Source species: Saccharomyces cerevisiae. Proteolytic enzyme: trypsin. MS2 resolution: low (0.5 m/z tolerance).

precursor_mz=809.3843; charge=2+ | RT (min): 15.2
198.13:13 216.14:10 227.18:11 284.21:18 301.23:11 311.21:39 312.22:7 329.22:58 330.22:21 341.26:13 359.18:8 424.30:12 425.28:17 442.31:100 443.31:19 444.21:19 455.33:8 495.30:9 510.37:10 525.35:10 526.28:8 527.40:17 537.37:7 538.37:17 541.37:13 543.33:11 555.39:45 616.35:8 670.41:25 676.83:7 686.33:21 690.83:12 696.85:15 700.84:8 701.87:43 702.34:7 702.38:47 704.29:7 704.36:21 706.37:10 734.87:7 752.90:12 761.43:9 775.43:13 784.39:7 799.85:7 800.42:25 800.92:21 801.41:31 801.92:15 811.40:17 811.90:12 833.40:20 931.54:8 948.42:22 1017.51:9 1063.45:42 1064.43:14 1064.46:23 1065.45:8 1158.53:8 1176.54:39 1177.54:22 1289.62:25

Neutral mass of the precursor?
Applying (m/z − 1.00728) × 2 yields 1616.754 Da.

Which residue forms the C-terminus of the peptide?
Arginine (R).

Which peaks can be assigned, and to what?
  704.36 y6
  833.40 y7
  948.42 y8
  1063.45 y9
  1176.54 y10
  1289.62 y11
  701.87 y12 2+
  216.14 b2
  329.22 b3
  442.31 b4
  555.39 b5
  670.41 b6
  686.33 y6-H2O
  931.54 y8-NH3
  1158.53 y10-H2O
  198.13 b2-H2O
  311.21 b3-H2O
  424.30 b4-H2O
  425.28 b4-NH3
  537.37 b5-H2O
  538.37 b5-NH3
  301.23 a3
  527.40 a5
  800.42 prec-H2O 2+
  443.31 b4 M+1
  1064.43 y9 M+1
  1177.54 y10 M+1

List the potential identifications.
NTLLLDDEEEEAAR, probability 0.99

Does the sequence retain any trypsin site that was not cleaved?
It has none.

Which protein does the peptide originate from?
t-SNARE affecting a late Golgi compartment protein 2 (TLG2, Q08144), residues 203 to 216.

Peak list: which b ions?
b2, b3, b4, b5 and b6.